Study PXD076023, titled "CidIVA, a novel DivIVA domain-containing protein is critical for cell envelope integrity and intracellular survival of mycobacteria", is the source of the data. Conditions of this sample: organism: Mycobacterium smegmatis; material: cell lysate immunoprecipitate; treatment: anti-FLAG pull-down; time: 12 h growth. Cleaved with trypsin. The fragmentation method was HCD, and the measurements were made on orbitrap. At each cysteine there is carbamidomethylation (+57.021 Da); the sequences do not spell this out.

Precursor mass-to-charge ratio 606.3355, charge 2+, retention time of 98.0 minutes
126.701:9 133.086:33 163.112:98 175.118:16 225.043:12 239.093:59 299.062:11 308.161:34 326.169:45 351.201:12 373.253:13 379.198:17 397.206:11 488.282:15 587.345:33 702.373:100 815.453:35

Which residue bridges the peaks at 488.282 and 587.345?
Peak-to-peak difference 99.063; matches valine (V), residue mass 99.068.

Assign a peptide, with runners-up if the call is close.
- [Gln->pyro-Glu]-QLTALDVDVVR (99%)

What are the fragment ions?
175.118 y1; 373.253 y3; 488.282 y4; 587.345 y5; 702.373 y6; 815.453 y7; 326.169 b3; 397.206 b4; 308.161 b3-H2O; 379.198 b4-H2O

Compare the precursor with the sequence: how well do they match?
That is an error of +0.6 ppm, since the calculated m/z is 606.3352.

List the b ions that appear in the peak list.
b3 and b4.

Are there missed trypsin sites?
Missed cleavages: none.

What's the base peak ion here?
At m/z 702.373: y6, corresponding to the last 6 residues (DVDVVR), charge 1+.